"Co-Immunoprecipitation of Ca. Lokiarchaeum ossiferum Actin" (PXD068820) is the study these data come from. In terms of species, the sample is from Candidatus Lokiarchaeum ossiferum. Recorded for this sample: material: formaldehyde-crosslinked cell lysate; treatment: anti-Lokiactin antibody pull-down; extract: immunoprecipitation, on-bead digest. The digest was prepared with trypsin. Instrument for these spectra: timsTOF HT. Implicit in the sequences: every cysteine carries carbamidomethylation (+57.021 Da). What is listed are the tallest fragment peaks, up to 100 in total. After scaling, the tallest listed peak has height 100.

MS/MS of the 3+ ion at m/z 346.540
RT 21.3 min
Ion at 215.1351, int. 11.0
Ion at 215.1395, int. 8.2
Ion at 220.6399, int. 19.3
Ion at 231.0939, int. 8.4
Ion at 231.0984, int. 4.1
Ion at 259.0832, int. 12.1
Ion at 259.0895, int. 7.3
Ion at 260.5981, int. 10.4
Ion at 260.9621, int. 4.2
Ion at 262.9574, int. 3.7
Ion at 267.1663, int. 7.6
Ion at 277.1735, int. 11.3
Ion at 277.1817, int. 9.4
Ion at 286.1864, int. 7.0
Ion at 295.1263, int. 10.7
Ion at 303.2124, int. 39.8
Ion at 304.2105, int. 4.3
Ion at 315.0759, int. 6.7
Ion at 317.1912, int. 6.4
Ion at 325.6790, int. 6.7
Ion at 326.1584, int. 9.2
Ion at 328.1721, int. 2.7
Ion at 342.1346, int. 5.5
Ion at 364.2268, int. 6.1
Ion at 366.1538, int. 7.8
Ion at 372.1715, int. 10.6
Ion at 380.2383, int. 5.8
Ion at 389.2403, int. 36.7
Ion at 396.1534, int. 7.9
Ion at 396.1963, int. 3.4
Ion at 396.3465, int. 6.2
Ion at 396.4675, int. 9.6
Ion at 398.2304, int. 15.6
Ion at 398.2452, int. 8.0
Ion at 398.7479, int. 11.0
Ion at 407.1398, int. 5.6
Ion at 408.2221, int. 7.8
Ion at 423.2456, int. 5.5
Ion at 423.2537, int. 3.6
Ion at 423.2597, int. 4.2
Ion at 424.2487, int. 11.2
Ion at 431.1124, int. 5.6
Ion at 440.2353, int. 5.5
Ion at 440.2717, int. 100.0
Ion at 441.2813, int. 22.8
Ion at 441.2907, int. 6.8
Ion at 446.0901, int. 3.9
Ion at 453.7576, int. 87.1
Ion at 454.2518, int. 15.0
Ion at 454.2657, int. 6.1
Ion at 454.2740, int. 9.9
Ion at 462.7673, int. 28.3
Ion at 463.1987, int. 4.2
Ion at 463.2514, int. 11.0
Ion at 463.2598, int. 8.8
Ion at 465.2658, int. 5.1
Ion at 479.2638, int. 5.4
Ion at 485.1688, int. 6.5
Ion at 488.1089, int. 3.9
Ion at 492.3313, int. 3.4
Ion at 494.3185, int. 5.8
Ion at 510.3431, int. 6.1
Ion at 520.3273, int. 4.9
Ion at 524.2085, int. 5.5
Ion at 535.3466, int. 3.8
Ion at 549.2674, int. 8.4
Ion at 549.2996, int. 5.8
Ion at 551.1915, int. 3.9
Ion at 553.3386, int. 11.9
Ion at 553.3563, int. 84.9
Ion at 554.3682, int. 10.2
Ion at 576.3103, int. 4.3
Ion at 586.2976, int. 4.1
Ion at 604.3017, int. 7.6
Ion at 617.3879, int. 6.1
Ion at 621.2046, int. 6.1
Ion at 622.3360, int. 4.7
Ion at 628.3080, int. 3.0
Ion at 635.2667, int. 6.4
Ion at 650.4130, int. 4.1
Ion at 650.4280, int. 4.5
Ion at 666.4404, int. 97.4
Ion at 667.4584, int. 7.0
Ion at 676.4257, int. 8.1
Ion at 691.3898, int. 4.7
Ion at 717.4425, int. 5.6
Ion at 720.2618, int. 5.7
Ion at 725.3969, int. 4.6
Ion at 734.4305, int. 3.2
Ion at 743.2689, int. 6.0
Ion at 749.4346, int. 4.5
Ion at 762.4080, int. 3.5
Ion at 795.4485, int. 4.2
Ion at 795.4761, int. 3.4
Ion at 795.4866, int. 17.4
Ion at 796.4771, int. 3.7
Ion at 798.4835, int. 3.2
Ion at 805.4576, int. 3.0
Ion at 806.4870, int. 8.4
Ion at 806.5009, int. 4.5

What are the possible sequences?
IEELLHKR, confident

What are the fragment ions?
a(2)+: 215.1395
y(3)++: 220.6399
y(4)++: 277.1817
y(2)-NH3+: 286.1864
y(2)+: 303.2124
y(6)-H2O++: 389.2403
y(6)++: 398.2452
y(3)-NH3+: 423.2456
y(3)+: 440.2717
y(7)-H2O++: 453.7576
y(7)-NH3++: 454.2518
y(7)++: 462.7673
internal LLHK: 492.3313
y(4)-H2O+: 535.3466
y(4)+: 553.3563
y(5)+: 666.4404
y(6)+: 795.4866

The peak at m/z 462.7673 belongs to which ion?
m/z 462.7673 is labelled y(7)++, which refers to the last 7 residues (EELLHKR), charge 2+.

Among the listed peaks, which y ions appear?
y2, y3, y4, y5, y6 and y7.

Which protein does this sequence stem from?
pyruvate, phosphate dikinase (NEF87_001511, A0ABY6HRP1), residues 377 to 384.